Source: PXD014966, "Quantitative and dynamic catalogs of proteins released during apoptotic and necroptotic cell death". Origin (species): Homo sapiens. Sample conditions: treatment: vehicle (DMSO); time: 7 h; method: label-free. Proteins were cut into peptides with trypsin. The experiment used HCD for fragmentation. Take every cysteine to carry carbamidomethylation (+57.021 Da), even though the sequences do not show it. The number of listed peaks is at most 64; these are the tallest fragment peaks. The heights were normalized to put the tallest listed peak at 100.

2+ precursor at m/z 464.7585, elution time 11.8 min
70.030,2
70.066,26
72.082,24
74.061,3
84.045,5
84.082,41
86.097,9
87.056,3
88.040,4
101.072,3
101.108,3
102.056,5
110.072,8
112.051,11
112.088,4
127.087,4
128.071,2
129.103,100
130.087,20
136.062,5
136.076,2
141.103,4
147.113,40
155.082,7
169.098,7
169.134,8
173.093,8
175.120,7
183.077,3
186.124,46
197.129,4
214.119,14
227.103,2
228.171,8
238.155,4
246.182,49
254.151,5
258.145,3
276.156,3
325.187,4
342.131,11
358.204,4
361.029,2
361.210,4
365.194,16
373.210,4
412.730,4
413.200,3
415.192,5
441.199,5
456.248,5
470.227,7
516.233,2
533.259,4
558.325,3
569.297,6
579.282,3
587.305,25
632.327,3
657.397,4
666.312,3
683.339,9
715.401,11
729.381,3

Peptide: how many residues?
Residues: 8.

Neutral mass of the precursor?
927.502 Da = 2 × (m/z − 1.00728).

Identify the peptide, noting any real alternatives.
NVKPEDVK
Confidence: almost certain, 99%

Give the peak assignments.
129.103 = y1-18; 246.182 = y2; 186.124 = a2; 84.082 = K-17 immonium; 147.113 = y1; 70.066 = P immonium; 587.305 = y5; 72.082 = V immonium; 130.087 = y1-17; 214.119 = b2; 715.401 = y6; 342.131 = int(PED); 683.339 = b6; 228.171 = y2-18; 470.227 = int(KPED); 569.297 = y5-18; 84.045 = E-18 immonium; 456.248 = parent-17^2; 441.199 = int(PEDV); 102.056 = E immonium; 325.187 = b3-17; 358.204 = y6^2; 361.210 = y3; 88.040 = D immonium; 101.108 = K immonium; 87.056 = a1; 666.312 = b6-17; 227.103 = int(PE)

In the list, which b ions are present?
b2 and b6.